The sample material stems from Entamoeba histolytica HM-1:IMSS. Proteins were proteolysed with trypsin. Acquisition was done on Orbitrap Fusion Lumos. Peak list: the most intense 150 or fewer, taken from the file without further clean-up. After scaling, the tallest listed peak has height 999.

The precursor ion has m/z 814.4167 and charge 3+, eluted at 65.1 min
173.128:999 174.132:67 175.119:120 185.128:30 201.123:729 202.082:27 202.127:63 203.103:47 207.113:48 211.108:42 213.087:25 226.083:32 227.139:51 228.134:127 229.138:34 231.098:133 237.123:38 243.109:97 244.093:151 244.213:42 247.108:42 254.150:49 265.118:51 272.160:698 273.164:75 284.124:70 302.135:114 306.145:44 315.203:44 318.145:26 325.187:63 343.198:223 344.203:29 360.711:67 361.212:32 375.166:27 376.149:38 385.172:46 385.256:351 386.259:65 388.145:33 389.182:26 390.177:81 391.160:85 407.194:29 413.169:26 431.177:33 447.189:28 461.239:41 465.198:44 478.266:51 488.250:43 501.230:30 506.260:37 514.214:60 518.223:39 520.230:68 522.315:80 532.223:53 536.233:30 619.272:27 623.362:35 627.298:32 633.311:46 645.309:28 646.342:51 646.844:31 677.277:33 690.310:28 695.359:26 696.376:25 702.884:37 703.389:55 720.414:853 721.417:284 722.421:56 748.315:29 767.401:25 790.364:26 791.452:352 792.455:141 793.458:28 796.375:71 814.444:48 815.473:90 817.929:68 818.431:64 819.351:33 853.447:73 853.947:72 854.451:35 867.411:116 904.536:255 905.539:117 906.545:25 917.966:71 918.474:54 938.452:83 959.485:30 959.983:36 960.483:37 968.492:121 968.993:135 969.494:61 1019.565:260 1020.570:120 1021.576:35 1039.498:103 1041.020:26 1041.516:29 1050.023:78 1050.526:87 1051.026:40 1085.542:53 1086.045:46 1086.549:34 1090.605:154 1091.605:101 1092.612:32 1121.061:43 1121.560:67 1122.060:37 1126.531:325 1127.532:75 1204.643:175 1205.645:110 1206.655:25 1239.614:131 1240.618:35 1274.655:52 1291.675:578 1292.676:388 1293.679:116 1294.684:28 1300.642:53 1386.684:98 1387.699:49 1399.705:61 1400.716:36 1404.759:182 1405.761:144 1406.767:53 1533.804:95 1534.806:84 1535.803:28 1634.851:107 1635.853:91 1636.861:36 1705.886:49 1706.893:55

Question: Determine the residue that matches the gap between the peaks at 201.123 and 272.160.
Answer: The two peaks differ by 71.037; this matches alanine (A), residue mass 71.037.

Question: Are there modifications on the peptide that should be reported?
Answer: No, there is none to report.

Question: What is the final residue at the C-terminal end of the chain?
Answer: Arginine, R.

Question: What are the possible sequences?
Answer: SLAAYTEATEISNADLAPTHPIR (99%)

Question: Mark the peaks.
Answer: 175.119 y1 | 385.256 y3 | 522.315 y4 | 623.362 y5 | 720.414 y6 | 360.711 y6++ | 791.452 y7 | 904.536 y8 | 1019.565 y9 | 1090.605 y10 | 1204.643 y11 | 1291.675 y12 | 646.342 y12++ | 1404.759 y13 | 702.884 y13++ | 1533.804 y14 | 767.401 y14++ | 1634.851 y15 | 817.929 y15++ | 1705.886 y16 | 853.447 y16++ | 917.966 y17++ | 968.492 y18++ | 1050.023 y19++ | 1085.542 y20++ | 1121.061 y21++ | 201.123 b2 | 272.160 b3 | 343.198 b4 | 506.260 b5 | 703.389 y6-NH3 | 1274.655 y12-NH3 | 959.485 y18-H2O++ | 1041.020 y19-H2O++ | 254.150 b3-H2O | 325.187 b4-H2O | 488.250 b5-H2O | 173.128 a2 | 315.203 a4 | 478.266 a5 | 185.128 internal-LA | 202.082 internal-SN | 203.103 internal-TE-CO | 213.087 internal-TE-H2O | 231.098 internal-TE | 237.123 internal-YT-CO | 247.108 internal-YT-H2O | 265.118 internal-YT | 284.124 internal-TEA-H2O | 302.135 internal-TEA | 306.145 internal-AAY | 388.145 internal-SNAD | 407.194 internal-AAYT | 431.177 internal-EATE | 465.198 internal-AYTE | 174.132 a2 isotope | 202.127 b2 isotope | 273.164 b3 isotope | 344.203 b4 isotope | 361.212 y6++ isotope | 386.259 y3 isotope | 646.844 y12++ isotope | 721.417 y6 isotope | 722.421 y6 2nd isotope | 792.455 y7 isotope | 793.458 y7 2nd isotope | 818.431 y15++ isotope | 853.947 y16++ isotope | 854.451 y16++ 2nd isotope | 905.539 y8 isotope | 906.545 y8 2nd isotope | 918.474 y17++ isotope | 959.983 y18-H2O++ isotope | 960.483 y18-H2O++ 2nd isotope | 968.993 y18++ isotope | 969.494 y18++ 2nd isotope | 1020.570 y9 isotope | 1021.576 y9 2nd isotope | 1041.516 y19-H2O++ isotope | 1050.526 y19++ isotope | 1051.026 y19++ 2nd isotope | 1086.045 y20++ isotope | 1086.549 y20++ 2nd isotope | 1091.605 y10 isotope | 1092.612 y10 2nd isotope | 1121.560 y21++ isotope | 1122.060 y21++ 2nd isotope | 1205.645 y11 isotope | 1206.655 y11 2nd isotope | 1292.676 y12 isotope | 1293.679 y12 2nd isotope | 1294.684 y12 3rd isotope | 1405.761 y13 isotope | 1406.767 y13 2nd isotope | 1534.806 y14 isotope | 1535.803 y14 2nd isotope | 1635.853 y15 isotope | 1636.861 y15 2nd isotope | 1706.893 y16 isotope
Probable second peptide in the scan: NQFISTAAYLGQC[+57.0215]R [z=2] - 243.109 b2 | 390.177 b3 | 520.230 y4 | 633.311 y5 | 796.375 y6 | 867.411 y7 | 938.452 y8 | 1039.498 y9 | 1126.531 y10 | 1239.614 y11 | 1386.684 y12